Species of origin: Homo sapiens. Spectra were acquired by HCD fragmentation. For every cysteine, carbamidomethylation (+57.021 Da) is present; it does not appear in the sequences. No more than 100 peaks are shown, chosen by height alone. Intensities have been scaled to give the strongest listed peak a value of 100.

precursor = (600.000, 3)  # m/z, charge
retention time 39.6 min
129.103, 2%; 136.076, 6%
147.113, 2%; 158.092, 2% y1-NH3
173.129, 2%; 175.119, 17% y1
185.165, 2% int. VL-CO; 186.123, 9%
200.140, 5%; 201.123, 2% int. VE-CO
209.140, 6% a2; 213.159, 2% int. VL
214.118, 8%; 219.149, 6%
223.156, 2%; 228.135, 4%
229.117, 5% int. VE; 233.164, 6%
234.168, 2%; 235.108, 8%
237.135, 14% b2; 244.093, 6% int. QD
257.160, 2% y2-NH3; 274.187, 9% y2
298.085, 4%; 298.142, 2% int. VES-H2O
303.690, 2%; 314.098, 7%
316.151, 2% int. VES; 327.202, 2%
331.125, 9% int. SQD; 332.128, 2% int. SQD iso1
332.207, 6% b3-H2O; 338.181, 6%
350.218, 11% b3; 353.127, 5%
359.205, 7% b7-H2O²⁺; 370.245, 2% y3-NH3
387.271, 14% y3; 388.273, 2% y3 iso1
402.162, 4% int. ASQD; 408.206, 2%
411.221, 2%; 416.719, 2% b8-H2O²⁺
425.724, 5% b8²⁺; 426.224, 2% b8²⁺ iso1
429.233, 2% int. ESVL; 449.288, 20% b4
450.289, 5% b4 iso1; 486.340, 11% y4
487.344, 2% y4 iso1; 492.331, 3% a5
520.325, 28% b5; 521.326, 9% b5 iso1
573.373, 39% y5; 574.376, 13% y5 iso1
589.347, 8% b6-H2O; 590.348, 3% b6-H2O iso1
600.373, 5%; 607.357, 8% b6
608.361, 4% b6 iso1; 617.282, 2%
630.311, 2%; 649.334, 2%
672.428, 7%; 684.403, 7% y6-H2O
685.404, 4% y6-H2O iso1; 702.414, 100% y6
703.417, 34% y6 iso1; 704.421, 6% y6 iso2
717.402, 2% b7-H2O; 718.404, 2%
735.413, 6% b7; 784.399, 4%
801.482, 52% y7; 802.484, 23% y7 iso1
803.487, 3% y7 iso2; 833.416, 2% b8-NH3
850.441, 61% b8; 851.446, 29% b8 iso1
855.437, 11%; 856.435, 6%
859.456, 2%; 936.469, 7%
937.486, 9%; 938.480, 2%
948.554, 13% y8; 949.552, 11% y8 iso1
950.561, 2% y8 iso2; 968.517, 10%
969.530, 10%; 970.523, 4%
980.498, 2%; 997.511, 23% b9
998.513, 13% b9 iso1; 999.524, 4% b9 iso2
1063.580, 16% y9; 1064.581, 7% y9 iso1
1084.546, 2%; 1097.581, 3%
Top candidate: HVLVASQDFVESVLVR (confident)
PTMs: none
Elemental formula: C81H132N22O24
Species: Homo sapiens
Observed mass: 1796.978 Da